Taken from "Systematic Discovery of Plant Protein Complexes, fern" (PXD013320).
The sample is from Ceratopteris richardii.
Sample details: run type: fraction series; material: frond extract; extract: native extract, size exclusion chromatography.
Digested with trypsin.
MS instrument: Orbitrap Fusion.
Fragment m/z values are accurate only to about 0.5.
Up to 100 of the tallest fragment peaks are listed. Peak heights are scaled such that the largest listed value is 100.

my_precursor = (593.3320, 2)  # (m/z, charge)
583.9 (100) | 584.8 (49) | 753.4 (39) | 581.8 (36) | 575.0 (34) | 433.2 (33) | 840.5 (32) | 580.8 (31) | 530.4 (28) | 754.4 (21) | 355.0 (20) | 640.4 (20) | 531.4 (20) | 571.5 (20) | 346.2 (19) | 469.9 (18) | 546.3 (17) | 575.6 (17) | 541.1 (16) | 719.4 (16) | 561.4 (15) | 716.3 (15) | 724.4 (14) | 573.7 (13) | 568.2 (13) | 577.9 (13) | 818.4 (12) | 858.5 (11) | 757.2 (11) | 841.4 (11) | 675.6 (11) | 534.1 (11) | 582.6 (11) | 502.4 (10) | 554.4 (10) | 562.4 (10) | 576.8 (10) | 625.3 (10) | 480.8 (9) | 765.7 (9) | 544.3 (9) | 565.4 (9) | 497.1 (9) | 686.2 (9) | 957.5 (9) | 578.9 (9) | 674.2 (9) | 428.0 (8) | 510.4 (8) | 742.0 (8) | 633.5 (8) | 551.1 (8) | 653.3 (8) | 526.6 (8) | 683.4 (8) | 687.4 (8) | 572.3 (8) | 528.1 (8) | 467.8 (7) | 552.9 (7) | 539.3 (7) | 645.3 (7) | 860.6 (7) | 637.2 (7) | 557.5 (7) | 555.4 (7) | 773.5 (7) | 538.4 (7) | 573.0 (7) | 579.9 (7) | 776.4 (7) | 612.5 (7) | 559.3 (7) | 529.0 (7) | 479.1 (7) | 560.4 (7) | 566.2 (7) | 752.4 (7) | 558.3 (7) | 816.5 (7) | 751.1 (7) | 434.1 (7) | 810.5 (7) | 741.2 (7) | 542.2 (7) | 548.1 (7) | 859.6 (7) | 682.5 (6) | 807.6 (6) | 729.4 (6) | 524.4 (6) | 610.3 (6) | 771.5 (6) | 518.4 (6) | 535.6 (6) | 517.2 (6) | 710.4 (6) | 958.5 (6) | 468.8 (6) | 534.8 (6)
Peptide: DIVAAAVLSGNR (prob. 0.99)
Calculated monoisotopic mass: 1184.6513 Da; Error: -1.6 ppm; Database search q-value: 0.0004
Matched peaks: y3 = 346.2, y4 = 433.2, y4 iso1 = 434.1, y5 = 546.3, p-H2O 2+ = 583.9, b7 = 640.4, y6 = 645.3, y7 = 716.3, b8 = 753.4, b8 iso1 = 754.4, b9 = 840.5, b9 iso1 = 841.4, y9 = 858.5, y9 iso1 = 859.6, y10 = 957.5, y10 iso1 = 958.5